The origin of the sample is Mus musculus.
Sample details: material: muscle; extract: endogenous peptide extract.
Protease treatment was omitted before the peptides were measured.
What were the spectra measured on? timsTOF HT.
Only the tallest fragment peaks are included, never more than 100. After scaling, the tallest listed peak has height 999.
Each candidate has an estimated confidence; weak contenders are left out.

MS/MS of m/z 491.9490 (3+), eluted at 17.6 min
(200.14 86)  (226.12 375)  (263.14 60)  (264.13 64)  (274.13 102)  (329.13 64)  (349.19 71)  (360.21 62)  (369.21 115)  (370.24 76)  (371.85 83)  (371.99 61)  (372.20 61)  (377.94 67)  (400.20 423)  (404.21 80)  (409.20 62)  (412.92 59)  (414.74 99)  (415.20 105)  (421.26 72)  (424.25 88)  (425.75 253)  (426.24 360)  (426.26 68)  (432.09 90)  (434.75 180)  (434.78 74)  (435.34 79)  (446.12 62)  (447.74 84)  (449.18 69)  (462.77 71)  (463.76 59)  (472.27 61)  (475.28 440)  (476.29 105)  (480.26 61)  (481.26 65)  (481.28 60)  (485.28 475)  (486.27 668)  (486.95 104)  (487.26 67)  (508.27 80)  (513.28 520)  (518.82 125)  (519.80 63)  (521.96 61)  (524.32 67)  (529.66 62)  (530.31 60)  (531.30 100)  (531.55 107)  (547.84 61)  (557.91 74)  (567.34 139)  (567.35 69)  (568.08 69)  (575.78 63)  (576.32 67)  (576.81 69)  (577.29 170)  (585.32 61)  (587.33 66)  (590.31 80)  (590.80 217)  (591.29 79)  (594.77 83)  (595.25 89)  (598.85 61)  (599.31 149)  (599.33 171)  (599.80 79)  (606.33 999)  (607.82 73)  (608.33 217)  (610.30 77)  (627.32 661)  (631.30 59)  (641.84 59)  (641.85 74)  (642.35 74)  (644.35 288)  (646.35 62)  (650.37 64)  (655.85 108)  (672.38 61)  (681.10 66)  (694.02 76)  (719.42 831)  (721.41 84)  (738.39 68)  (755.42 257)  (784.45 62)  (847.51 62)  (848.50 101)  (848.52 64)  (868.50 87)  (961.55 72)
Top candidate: RENLNKLMTNLK
P(correct): 0.99
Alternative assignments: n/a
Theoretical neutral mass: 1472.8133 Da | Precursor mass error: +8.0 ppm | Explained intensity: 54% | Order not shown by the fragments: R1-N3, T9-N10, L11-K12
Fragment annotation: 606.33 is y5, 719.42 is y6, 486.27 is prec-NH3³⁺, 627.32 is b5, 513.28 is b4, 485.28 is a4, 475.28 is y4, 400.20 is b3, 426.24 is b7-NH3²⁺, 755.42 is b6, 425.75 is b7-H2O²⁺, 434.75 is b7²⁺, 599.33 is a5, 599.31 is b10-NH3²⁺, 369.21 is b6-H2O²⁺, 655.85 is b11-NH3²⁺, 424.25 is y7²⁺, 868.50 is b7, 610.30 is b5-NH3, 607.82 is b10²⁺, 961.55 is y8, 738.39 is b6-NH3, 360.21 is y6²⁺, 847.51 is y7, 372.20 is a3, 472.27 is y8-H2O²⁺, 481.28 is y8²⁺